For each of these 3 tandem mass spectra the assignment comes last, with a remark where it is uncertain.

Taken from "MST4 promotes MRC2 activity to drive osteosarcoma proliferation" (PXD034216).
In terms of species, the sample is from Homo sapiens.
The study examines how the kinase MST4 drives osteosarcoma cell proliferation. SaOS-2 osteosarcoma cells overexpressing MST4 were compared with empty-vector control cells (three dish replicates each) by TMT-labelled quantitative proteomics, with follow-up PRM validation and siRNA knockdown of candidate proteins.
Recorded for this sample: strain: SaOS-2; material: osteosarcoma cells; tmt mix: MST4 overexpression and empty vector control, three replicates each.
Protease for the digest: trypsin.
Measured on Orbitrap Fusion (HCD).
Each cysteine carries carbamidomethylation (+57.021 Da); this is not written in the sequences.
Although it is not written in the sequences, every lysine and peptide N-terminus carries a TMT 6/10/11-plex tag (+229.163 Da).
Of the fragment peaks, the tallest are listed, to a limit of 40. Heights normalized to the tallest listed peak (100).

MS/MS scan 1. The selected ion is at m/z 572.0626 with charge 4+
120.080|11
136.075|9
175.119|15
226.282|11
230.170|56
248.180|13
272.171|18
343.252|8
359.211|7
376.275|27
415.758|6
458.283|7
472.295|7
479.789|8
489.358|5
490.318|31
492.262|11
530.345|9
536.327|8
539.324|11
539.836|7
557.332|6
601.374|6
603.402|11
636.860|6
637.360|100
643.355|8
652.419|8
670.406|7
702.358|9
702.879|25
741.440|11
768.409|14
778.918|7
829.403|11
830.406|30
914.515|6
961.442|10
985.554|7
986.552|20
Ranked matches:
#1 NKEQLSDMMM[+15.9949]INK (75%)
#2 NKEQLSDMM[+15.9949]MINK (20%)
These differ only in where the modification sits.
Interpreted peaks for the first candidate: b7²⁺ 637.36; intact tag 230.17; y2 490.32; y1 376.28; b8²⁺ 702.88; y3 603.40; b4²⁺ 479.79; b5²⁺ 536.33; b3²⁺ 415.76

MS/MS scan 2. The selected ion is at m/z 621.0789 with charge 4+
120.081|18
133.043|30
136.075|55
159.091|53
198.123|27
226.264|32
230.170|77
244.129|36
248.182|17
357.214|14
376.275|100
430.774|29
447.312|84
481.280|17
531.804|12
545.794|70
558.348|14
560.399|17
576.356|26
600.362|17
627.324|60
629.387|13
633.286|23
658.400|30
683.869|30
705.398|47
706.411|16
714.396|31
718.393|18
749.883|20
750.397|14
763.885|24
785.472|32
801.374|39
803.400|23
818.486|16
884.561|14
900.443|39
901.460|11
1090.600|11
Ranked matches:
#1 RQNVAYEYLCHLEEAK (99%)
Interpreted peaks: y1 376.28; y2 447.31; intact tag 230.17; b7²⁺ 545.79; b8²⁺ 627.32; immonium Y 136.08; y4 705.40; immonium C(cam) 133.04; b9²⁺ 683.87; y3 576.36; b10²⁺ 763.89; b6²⁺ 481.28; y5 818.49; y3-H2O 558.35; b7 1090.60

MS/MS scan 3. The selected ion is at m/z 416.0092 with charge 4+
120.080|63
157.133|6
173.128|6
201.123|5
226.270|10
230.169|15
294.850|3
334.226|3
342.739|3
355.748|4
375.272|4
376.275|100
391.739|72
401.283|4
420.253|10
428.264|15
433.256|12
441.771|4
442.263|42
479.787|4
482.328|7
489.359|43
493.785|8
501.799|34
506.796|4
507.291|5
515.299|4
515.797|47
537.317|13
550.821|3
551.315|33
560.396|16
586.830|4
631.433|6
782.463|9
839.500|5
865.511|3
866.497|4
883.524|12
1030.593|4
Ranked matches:
#1 RIPADTFAALK (99%)
Interpreted peaks: y1 376.28; b5²⁺ 391.74; immonium F 120.08; b7²⁺ 515.80; y2 489.36; b6²⁺ 442.26; b8²⁺ 551.32; y3 560.40; intact tag 230.17; b6-H2O²⁺ 433.26; b6 883.52; b2-NH3 482.33; y4 631.43; b6-NH3 866.50; b7 1030.59; b7-H2O²⁺ 506.80; b9²⁺ 586.83; b6-H2O 865.51; b4²⁺ 334.23